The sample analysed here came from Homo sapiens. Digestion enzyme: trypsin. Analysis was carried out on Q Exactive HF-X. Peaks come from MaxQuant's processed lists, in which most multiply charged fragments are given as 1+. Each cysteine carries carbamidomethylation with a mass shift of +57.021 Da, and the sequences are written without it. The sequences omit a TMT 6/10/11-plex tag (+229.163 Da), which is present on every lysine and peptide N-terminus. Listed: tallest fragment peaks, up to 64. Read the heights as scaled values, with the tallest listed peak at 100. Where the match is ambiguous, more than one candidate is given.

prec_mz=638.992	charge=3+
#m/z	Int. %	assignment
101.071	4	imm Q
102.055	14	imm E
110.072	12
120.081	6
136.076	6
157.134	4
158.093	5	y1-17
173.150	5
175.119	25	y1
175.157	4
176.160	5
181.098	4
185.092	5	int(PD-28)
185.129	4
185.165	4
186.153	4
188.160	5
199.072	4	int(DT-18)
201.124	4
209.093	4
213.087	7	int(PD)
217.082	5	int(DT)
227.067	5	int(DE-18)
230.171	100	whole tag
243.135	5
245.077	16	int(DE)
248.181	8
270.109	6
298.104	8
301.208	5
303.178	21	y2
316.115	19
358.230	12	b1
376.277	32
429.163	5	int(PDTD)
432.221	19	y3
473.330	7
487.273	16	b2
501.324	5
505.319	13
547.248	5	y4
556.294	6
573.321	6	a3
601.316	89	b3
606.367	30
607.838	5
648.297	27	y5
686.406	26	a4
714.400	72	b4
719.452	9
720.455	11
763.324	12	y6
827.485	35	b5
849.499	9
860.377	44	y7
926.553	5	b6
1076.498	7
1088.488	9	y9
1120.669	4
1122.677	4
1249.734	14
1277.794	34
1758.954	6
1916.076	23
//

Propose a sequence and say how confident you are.
QENILVEPDTDEQR, near certain

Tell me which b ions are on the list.
b1, b2, b3, b4, b5 and b6.

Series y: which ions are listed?
y1, y2, y3, y4, y5, y6, y7 and y9.